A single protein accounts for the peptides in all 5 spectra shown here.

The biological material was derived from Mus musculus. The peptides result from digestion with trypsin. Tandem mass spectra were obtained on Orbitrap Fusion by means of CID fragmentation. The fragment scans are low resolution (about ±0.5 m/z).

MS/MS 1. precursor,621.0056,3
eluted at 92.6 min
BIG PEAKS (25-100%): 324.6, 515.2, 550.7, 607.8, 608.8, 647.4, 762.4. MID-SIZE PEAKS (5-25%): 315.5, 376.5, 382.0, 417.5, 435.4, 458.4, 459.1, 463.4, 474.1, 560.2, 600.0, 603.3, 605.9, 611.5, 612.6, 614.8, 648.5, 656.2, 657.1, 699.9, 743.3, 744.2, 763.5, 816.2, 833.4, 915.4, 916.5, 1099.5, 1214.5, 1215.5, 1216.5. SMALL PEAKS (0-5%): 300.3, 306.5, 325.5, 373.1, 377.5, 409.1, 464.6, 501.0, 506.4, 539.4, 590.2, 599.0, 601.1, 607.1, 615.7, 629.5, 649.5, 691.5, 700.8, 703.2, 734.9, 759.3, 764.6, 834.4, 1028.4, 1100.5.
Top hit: DYRPQVGVIADPSSK[TMT6plex]
Posterior probability: 99%
Identified fragments: y1 376.5; y2 463.4; y4 647.4; y4 2+ 324.6; y5 762.4; y5 2+ 382.0; y6 833.4; y7 2+ 474.1; b6 759.3; b8 915.4; b8 2+ 458.4; b10 1099.5; b10 2+ 550.7; b11 1214.5; b11 2+ 607.8; b13 2+ 699.9; b14 2+ 743.3; b9 2+ or b4-NH3 515.2; y1 13C 377.5; y2 13C 464.6; y4 13C 648.5; y5 13C 763.5; y6 13C 834.4; b8 13C 916.5; b10 13C 1100.5; b11 13C 1215.5

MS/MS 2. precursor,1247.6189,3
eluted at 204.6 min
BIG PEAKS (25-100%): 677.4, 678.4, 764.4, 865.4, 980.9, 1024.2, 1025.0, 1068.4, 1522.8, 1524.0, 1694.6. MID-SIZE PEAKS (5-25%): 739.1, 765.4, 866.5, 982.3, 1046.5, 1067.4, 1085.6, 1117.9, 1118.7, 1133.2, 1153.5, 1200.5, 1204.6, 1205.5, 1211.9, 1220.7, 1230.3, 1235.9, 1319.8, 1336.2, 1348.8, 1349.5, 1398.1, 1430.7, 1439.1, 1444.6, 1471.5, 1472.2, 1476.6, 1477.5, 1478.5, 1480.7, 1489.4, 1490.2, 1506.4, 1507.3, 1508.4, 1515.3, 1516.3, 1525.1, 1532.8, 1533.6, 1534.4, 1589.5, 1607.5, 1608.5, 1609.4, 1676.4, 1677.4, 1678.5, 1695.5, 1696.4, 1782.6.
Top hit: IEDNLITFVC[Carbamidomethyl]ETATSSC[Carbamidomethyl]PLIYLDGYTSPGFK[TMT6plex]
Posterior probability: 99%
Identified fragments: y4 677.4; y5 764.4; y6 865.4; y8 1085.6; y9 1200.5; y11 1476.6; y15 2+ 980.9; y16 2+ 1024.2; y18 2+ 1117.9; y19 2+ 1153.5; y20 2+ 1204.6; y22 2+ 1348.8; y23 2+ 1398.1; b15 1694.6; b20 2+ 1133.2; b25 2+ 1439.1; b26 2+ 1489.4; b27 2+ 1532.8; b23-H2O 2+ 1319.8; b27-H2O 2+ 1524.0; y4 13C 678.4; y5 13C 765.4; y6 13C 866.5; y11 13C 1477.5; b15 13C 1695.5

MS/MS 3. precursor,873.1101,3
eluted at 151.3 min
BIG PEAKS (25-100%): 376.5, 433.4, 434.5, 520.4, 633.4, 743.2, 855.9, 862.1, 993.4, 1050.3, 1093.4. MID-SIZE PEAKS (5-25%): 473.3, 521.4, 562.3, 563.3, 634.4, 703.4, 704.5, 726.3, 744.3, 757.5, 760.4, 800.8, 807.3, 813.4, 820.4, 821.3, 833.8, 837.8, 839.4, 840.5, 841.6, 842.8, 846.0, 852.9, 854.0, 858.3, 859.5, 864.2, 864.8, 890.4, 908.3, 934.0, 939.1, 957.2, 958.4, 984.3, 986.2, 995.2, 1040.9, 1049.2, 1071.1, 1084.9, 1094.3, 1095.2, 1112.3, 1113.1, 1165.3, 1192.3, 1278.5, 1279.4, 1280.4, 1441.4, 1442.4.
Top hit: EGTQYDLSVTALYASGAGEALSGK[TMT6plex]
Posterior probability: 99%
Identified fragments: y1 376.5; y2 433.4; y3 520.4; y4 633.4; y5 704.5; y7 890.4; y15 2+ 813.4; y16 2+ 862.1; b7 807.3; b12 1278.5; b15 2+ 800.8; b17 2+ 864.8; b22 2+ 1093.4; b5-NH3 562.3; b9 or b20 2+ 993.4; y2 13C 434.5; y3 13C 521.4; y4 13C 634.4; b12 13C 1279.4

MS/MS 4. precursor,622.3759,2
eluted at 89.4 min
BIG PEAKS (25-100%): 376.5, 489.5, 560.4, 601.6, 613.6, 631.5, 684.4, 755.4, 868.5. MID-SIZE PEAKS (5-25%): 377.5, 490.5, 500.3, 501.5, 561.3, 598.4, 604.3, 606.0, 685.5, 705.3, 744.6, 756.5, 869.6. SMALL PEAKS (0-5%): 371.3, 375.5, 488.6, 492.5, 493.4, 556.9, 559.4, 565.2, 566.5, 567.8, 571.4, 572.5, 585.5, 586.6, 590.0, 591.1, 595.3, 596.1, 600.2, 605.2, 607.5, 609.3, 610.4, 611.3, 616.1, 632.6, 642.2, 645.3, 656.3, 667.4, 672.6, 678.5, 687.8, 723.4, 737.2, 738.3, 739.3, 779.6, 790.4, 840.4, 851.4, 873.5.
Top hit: IEQELAAIK[TMT6plex]
Posterior probability: 99%
Identified fragments: y1 376.5; y2 489.5; y3 560.4; y4 631.5; y5 744.6; y7 2+ 501.5; b3 371.3; b4 500.3; b6 684.4; b7 755.4; b8 868.5; b5-H2O 595.3; b6-NH3 667.4; precursor-H2O 2+ 613.6; y1 13C 377.5; y2 13C 490.5; y3 13C 561.3; y4 13C 632.6; b6 13C 685.5; b7 13C 756.5; b8 13C 869.6

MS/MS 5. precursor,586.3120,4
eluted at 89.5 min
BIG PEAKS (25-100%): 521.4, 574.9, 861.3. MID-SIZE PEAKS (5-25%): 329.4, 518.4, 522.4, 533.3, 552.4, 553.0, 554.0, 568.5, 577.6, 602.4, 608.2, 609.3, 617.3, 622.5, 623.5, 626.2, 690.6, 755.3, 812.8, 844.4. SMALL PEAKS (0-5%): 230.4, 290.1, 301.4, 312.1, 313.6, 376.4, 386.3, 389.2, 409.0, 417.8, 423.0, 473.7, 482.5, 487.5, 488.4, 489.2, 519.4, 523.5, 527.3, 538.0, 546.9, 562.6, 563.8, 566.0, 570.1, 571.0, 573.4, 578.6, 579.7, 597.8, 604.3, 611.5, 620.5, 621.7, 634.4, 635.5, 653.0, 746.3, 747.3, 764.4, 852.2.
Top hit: YK[TMT6plex]TPDEEFK[TMT6plex]EVEVDR
Posterior probability: 99%
Identified fragments: y3 389.2; y4 518.4; y5 617.3; y7 2+ 552.4; y8 2+ 626.2; y9 2+ 690.6; y10 2+ 755.3; y11 2+ 812.8; y12 2+ 861.3; y13 3+ 608.2; b2 521.4; b3 622.5; b7 2+ 546.9; b8 2+ 620.5; b9 3+ 533.3; y4 13C 519.4; b2 13C 522.4; b3 13C 623.5

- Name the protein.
  Collagen alpha-1(XII) chain (Col12a1, Q60847).